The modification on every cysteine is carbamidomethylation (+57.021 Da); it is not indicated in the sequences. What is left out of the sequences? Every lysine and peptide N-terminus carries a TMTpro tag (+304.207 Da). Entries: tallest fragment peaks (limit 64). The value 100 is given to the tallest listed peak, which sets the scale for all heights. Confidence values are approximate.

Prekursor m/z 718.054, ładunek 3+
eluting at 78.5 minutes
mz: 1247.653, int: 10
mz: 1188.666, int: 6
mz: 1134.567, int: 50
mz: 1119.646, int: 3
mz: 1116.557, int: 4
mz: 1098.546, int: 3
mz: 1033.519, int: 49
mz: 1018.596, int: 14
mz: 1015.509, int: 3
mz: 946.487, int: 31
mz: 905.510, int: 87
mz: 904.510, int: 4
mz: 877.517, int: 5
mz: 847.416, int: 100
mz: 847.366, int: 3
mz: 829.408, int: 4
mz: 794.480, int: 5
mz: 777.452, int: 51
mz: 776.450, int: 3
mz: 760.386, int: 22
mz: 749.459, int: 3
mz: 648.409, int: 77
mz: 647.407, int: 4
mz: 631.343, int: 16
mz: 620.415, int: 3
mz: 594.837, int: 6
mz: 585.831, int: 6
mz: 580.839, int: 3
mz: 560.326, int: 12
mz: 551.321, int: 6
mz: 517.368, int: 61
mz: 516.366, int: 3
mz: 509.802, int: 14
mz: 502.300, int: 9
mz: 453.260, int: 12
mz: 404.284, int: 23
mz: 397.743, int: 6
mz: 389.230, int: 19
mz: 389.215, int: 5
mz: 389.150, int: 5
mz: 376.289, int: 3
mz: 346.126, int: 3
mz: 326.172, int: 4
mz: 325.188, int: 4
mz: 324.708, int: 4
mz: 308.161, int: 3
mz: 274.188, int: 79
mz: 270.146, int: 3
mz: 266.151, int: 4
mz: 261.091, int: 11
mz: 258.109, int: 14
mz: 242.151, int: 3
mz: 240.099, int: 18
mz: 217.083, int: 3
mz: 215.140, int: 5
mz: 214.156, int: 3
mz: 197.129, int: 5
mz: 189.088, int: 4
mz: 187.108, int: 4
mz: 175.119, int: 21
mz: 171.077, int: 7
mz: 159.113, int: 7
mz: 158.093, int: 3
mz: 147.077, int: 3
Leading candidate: VLMEQLTSVSEELDVR
Est. probability: 0.99
Modifications: only the fixed ones
Calculated mass: 2151.1418 Da
Explained intensity: 86%
Bond coverage: 15 of 15
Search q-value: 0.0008
Protein: Unconventional myosin-Va (Myo5a, Q99104)
Protein positions: 1247-1262
Organism: Mus musculus
Observed mass: 2151.140 Da
Order not fixed by the main ion series: none
Fragment assignments: [(847.416, "y7"), (905.510, "b5"), (274.188, "y2"), (648.409, "b3"), (517.368, "b2"), (777.452, "b4"), (1134.567, "y10"), (1033.519, "y9"), (946.487, "y8"), (404.284, "b1"), (760.386, "y6"), (175.119, "y1"), (240.099, "int EQ-H2O"), (631.343, "y5"), (258.109, "int EQ"), (1018.596, "b6"), (261.091, "int ME"), (1247.653, "y11"), (502.300, "y4"), (171.077, "int TS-H2O"), (159.113, "int SV-CO"), (1188.666, "b8-H2O"), (877.517, "a5"), (389.150, "int MEQ"), (215.140, "int LT"), (197.129, "int LT-H2O"), (389.215, "y3"), (187.108, "int SV"), (189.088, "int TS"), (829.408, "y7-H2O"), (1116.557, "y10-H2O"), (749.459, "a4"), (1015.509, "y9-H2O"), (346.126, "int SEE"), (1119.646, "b7"), (217.083, "int SE"), (376.289, "a1"), (214.156, "int QL-CO"), (158.093, "y1-NH3"), (620.415, "a3"), (242.151, "int QL")]

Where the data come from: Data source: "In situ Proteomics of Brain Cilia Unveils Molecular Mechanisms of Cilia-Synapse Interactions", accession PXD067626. Sample from Mus musculus. Experimental condition: extract: streptavidin-enriched biotinylated proteins. The digestion used trypsin. The experiment used HCD for fragmentation.